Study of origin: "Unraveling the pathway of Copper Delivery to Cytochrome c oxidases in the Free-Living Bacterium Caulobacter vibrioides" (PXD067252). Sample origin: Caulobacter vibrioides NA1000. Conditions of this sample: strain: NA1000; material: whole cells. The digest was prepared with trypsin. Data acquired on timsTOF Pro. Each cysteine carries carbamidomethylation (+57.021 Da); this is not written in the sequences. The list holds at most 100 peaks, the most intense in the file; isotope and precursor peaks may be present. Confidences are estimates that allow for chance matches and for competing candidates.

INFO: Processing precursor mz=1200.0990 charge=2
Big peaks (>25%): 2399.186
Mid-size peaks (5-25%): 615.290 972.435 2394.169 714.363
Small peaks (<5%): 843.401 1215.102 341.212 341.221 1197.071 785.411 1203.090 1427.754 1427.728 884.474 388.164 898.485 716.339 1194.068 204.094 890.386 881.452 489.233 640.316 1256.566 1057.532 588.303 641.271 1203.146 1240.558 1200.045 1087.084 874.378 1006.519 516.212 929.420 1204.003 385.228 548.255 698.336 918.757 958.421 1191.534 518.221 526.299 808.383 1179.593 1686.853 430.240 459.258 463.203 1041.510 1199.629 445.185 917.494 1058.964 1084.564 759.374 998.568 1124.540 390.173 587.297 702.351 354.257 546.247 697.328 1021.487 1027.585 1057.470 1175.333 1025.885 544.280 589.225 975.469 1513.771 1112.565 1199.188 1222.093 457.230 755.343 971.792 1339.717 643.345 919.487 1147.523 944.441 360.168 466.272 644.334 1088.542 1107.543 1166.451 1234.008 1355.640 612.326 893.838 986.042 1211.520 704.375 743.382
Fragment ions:
341.221 → y3 +PPK
526.299 → y5 +GQ
785.411 → y8 +TGT
884.474 → y9 +V
1427.754 → y14
1006.519 → y19^2
1084.564 → y21^2 +GV
388.164 → b4
615.290 → b6 +QV
714.363 → b7 +V
843.401 → b8 +E
972.435 → b9 +E
697.328 → b7-NH3
360.168 → a4
587.297 → a6
2399.186 → p
445.185 → int CGVQ
457.230 → int VVEE
643.345 → int PEGFIV
Match: ACGVQVVEEPEGFIVTGTGQPPK
Reliability: 90%
Modifications: only the fixed ones | Elemental formula: C105H167N27O35S | Theoretical neutral mass: 2398.1839 Da | Share of listed intensity explained: 66% | Organism: Caulobacter vibrioides | Precursor neutral mass: 2398.183 Da | Order not fixed by the main ion series: A1-C2, G3-V4, Q5-V6, P10-I14, T16-T18, G19-Q20, P21-K23